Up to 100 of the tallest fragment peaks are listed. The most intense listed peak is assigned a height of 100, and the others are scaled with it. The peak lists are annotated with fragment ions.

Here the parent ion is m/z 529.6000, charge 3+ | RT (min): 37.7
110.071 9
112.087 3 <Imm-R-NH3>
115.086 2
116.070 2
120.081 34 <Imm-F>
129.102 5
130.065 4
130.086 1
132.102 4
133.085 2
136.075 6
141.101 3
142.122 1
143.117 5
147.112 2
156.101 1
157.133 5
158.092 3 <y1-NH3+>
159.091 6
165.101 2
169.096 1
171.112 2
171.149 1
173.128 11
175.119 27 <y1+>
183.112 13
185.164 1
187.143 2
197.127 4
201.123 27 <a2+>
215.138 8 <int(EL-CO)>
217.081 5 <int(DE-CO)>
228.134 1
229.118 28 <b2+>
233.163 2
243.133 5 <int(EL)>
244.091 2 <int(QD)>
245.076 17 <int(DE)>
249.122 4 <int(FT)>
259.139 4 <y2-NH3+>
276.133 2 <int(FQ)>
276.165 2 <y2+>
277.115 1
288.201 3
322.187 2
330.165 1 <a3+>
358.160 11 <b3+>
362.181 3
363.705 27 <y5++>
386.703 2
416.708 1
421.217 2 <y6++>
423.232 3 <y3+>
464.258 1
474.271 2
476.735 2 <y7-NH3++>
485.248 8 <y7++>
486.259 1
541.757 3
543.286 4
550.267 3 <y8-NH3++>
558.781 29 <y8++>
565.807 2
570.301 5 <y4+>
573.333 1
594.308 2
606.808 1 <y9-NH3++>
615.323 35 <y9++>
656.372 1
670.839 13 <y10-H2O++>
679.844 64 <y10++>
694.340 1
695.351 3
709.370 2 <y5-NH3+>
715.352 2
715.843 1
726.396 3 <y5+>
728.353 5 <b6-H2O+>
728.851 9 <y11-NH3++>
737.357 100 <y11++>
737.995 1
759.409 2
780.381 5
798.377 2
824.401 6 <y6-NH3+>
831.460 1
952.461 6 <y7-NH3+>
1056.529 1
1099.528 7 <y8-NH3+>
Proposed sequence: IDELFQDRFFTR
Assignment confidence: 0.90
Could also be: none found
Monoisotopic mass: 1585.7889 Da
Precursor error: -6.7 ppm
Protein match: Clusterin (CLU, P10909)
Position in protein: 187-198
Species: Homo sapiens
Observed mass: 1585.778 Da

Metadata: Material from Homo sapiens was analysed. Recorded for this sample: material: urine; clinical group: healthy; extract: protein fraction (ultrafiltration retentate, digested); fraction: fraction 6; method: LC-MS/MS, Q Exactive. The experiment used HCD for fragmentation.